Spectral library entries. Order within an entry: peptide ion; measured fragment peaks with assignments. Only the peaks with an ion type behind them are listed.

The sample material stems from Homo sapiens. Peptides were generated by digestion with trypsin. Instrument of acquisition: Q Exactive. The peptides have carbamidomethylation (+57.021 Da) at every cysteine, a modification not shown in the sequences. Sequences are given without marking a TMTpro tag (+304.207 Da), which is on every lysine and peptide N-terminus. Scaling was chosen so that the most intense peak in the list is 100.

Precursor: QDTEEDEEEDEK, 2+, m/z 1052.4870
ion at 1524.610, 100 [b10]
ion at 580.359, 59 [y2]
ion at 1022.456, 57 [b6]
ion at 548.294, 53 [b2]
ion at 451.318, 37 [y1]
ion at 1082.509, 29 [y6]
ion at 1280.536, 28 [b8]
ion at 433.271, 25 [b1]
ion at 695.385, 24 [y3]
ion at 305.213, 18 [intact tag]
ion at 778.381, 18 [b4]
ion at 824.430, 15 [y4]
ion at 405.276, 12 [a1]
ion at 562.347, 11 [y2-H2O]
ion at 649.347, 11 [b3]
Probability correct: 99%